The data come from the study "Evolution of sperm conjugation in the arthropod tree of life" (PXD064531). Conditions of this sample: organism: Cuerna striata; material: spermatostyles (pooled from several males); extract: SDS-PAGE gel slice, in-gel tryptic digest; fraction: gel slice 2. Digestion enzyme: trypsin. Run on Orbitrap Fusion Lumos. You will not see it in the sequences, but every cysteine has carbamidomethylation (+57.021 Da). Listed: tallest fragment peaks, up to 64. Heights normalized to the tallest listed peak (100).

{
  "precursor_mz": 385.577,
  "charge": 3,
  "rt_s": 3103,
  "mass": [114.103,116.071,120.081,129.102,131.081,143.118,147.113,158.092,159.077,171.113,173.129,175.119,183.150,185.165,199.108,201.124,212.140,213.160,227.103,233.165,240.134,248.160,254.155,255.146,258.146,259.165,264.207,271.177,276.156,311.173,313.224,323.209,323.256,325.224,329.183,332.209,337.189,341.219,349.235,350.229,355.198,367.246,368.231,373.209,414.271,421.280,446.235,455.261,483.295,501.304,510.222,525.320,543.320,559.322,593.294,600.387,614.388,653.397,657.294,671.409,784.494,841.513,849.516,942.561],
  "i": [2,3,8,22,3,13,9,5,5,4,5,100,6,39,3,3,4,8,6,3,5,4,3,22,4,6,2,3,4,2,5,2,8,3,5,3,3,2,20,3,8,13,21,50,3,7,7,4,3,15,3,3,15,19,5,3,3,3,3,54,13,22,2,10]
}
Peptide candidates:
1) LVTGIGIKPEK - very strong, 99%
Modifications: none; Calculated monoisotopic mass: 1153.7071 Da; Cleavages seen: 9 of 10; Protein: Uncharacterized protein (g.33660, A0A1B6GWR2); Residues the ladder does not order: L1-V2
Labelled peaks: y1 at 147.113, y2 at 276.156, y3 at 373.209, y4 at 501.304, y5 at 614.388, y6 at 671.409, y7 at 784.494, y8 at 841.513, y9 at 942.561, b2 at 213.160, y1-H2O at 129.102, y2-H2O at 258.146, y3-H2O at 355.198, y4-H2O at 483.295, y6-H2O at 653.397, a2 at 185.165, int. TGIG at 329.183, int. GIGI at 341.219